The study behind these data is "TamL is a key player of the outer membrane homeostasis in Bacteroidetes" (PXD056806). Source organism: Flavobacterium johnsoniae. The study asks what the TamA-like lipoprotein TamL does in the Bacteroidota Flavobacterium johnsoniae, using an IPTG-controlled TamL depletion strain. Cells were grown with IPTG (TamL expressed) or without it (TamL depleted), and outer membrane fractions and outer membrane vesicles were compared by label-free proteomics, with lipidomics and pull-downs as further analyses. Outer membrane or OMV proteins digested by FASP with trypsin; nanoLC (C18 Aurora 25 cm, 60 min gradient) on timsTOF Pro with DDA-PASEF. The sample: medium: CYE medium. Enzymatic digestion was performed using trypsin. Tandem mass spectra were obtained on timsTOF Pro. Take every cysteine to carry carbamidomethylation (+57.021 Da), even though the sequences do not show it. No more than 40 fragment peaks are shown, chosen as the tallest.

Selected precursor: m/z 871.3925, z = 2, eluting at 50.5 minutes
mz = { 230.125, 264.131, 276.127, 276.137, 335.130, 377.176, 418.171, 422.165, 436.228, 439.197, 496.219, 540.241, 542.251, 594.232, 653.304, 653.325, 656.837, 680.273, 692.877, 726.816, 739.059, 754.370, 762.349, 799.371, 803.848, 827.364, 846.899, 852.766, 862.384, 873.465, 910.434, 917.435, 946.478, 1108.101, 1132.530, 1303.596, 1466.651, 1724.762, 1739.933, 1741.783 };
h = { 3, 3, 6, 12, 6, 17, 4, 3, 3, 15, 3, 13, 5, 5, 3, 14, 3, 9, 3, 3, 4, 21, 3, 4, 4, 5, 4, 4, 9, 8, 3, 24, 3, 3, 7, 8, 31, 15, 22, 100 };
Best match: FQYGNSQYTLYSDR (99%)
Share of listed intensity explained: 69% | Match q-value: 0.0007 | Protein match: TonB-dependent receptor, plug (Fjoh_1438, A5FJZ8) | Protein positions: 837-850 | Observed mass: 1740.770 Da | Residues whose order the peaks leave open: F1-Q2, S6-Q7, S12-R14
What each peak is: 276.137 -> b2+ | 377.176 -> y3+ | 422.165 -> internal YGNS | 439.197 -> b3+ | 496.219 -> b4+ | 540.241 -> y4+ | 653.325 -> y5+ | 680.273 -> b6-NH3+ | 754.370 -> y6+ | 862.384 -> parent-H2O++ | 917.435 -> y7+ | 1132.530 -> y9+ | 1303.596 -> y11+ | 1466.651 -> y12+ | 1741.783 -> parent+